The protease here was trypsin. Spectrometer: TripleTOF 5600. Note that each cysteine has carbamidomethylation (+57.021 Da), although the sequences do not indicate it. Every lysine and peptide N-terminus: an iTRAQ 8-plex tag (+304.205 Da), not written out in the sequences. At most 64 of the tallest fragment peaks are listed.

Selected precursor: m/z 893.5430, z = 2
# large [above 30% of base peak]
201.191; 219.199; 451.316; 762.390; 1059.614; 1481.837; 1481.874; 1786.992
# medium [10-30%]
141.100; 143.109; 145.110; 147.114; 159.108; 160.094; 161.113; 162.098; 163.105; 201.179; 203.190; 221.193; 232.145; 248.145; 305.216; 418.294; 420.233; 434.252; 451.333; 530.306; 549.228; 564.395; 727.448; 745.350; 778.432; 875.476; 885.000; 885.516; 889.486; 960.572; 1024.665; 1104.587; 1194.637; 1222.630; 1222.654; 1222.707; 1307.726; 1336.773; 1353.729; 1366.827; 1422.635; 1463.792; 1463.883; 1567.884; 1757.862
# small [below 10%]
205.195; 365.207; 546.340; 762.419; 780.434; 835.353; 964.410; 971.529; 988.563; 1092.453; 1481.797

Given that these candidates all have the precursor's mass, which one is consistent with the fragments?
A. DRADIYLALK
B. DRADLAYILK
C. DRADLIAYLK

The answer is C. Matching the b and y ions to the spectrum gives 8 for A, 8 for B and 11 for C.

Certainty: 99%
Ion assignments:
- 420.233: b1
- 451.316: y1
- 530.306: b7^2+
- 564.395: y2
- 727.448: y3
- 762.419: b4
- 875.476: b5
- 960.572: a6
- 971.529: b6-NH3
- 988.563: b6
- 1024.665: y6
- 1059.614: b7
- 1222.654: b8
- 1366.827: y9